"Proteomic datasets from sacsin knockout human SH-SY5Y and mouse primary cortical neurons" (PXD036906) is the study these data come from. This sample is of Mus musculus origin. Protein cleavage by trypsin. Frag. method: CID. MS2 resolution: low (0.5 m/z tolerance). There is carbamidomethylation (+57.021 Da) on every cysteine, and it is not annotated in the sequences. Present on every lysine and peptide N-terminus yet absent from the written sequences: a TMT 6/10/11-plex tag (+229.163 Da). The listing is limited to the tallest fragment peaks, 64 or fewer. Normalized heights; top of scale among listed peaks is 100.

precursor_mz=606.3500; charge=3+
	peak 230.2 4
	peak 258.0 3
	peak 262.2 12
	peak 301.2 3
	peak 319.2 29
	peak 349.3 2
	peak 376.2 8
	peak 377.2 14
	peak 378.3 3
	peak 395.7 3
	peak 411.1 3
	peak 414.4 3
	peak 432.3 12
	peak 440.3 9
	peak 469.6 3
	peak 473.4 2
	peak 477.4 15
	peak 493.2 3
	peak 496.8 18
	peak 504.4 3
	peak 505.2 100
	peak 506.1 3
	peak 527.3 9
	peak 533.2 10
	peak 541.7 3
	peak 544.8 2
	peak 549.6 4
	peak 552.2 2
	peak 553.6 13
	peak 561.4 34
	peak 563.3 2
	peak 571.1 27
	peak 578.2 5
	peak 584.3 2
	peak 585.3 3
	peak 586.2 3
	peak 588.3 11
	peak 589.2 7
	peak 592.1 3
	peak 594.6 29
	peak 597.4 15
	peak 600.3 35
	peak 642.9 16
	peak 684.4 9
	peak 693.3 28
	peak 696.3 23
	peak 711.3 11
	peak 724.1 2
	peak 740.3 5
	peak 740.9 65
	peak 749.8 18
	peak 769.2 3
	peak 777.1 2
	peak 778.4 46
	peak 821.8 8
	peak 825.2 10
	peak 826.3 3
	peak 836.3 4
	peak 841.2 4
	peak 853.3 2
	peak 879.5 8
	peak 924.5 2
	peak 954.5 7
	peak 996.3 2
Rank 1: LALPSPALEYTLGSR (confident)
PTMs: only the fixed ones | Theoretical neutral mass: 1816.0297 Da | Explained intensity: 68% | Cleavages seen: 12 of 14 | Source protein: Interferon regulatory factor 2-binding protein 1 (Irf2bp1, Q8R3Y8) | Residues: 121-135 | Taxon: Mus musculus
Peak identities: 262.2 [y2], 301.2 [y3-H2O], 319.2 [y3], 432.3 [y4], 440.3 [b7++], 469.6 [y8++], 505.2 [y9++], 527.3 [b3], 533.2 [y5], 553.6 [y10++], 561.4 [b9++], 588.3 [y11-H2O++], 597.4 [y11++], 600.3 [precursor-H2O+++], 642.9 [b10++], 684.4 [b11-H2O++], 696.3 [y6], 711.3 [b5], 740.9 [b12-H2O++], 749.8 [b12++], 778.4 [b13++], 821.8 [b14++], 825.2 [y7], 826.3 [y7 isotope], 879.5 [b7]